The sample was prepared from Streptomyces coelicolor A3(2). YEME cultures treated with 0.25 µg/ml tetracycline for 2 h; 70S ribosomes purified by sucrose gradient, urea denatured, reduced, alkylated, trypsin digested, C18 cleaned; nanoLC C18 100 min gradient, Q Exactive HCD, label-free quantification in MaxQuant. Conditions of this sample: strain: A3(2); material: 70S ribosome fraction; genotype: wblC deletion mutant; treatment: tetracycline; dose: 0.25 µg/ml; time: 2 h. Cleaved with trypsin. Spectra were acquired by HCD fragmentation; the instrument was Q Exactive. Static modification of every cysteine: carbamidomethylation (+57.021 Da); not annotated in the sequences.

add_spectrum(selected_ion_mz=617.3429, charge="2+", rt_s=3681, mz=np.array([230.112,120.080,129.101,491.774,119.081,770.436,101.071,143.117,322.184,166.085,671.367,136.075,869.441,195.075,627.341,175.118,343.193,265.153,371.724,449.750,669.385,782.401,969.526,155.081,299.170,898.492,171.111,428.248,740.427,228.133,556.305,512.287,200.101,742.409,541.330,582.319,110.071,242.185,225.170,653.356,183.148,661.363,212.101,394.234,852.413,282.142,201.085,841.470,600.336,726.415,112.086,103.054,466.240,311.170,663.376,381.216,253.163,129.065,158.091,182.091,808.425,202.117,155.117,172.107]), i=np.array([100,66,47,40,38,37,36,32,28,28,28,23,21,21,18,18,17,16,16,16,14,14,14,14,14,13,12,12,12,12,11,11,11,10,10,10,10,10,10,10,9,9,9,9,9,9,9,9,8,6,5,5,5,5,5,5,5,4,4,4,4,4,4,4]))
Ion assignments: 166.09 [y1 +F], 265.15 [y2 +V], 230.11 [b2 +TQ], 343.19 [b3 +I], 600.34 [b5 +KE], 671.37 [b6 +A], 770.44 [b7 +V], 898.49 [b8 +Q], 449.75 [b8++], 969.53 [b9 +A], 212.10 [b2-H2O], 582.32 [b5-H2O], 653.36 [b6-H2O], 202.12 [a2], 299.17 [int AVQ], 428.25 [int KEAV], 101.07 [imm. Q], 120.08 [imm. F]
Candidate: TQIKEAVQAVF
Confidence: 0.99
PTMs: none
Theoretical neutral mass: 1232.6765 Da
Intensity explained: 42%
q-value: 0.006
Species: Streptomyces coelicolor
Precursor neutral mass: 1232.671 Da
Order not fixed by the main ion series: T1-Q2, K4-E5